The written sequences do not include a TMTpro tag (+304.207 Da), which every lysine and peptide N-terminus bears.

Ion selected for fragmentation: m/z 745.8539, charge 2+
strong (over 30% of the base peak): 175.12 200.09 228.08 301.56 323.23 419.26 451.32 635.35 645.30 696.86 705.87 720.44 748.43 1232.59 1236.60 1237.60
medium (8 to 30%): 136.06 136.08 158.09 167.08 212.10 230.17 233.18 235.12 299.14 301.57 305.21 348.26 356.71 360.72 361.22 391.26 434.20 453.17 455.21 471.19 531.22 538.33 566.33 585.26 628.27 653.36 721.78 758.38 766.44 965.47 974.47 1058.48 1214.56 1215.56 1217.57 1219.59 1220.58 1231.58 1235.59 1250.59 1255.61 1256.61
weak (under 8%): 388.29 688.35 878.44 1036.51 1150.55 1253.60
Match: NFS[Phospho]LPNSGDR
Posterior probability: 0.99
Formula: C54[13C]7H97N16[15N]2O23P | Calculated monoisotopic mass: 1489.6887 Da | Share of listed intensity explained: 37% | Cleavages seen: 6 of 9 | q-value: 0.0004 | From protein: KN motif and ankyrin repeat domain-containing protein 4 (Kank4, Q6P9J5) | Position in protein: 72-81 | Protein's organism: Mus musculus
Identified fragments: y1 (175.12), y4 (434.20), y6 (645.30), y7 (758.38), b1 (419.26), b2 (566.33), y1-NH3 (158.09), y5-NH3 (531.22), y6-NH3 (628.27), y9-H3PO4 (974.47), b3-H3PO4 (635.35), b4-H3PO4 (748.43), a1 (391.26), a2 (538.33), precursor-H3PO4²⁺ (696.86), int(PNS) (299.14), int(PNSGD) (471.19), tag ion (305.21)

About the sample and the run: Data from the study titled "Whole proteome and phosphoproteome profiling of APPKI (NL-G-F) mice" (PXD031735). The sample under study is from Mus musculus. Sample conditions: material: brain. Proteolytic enzyme: trypsin. Acquired on Q Exactive HF with HCD.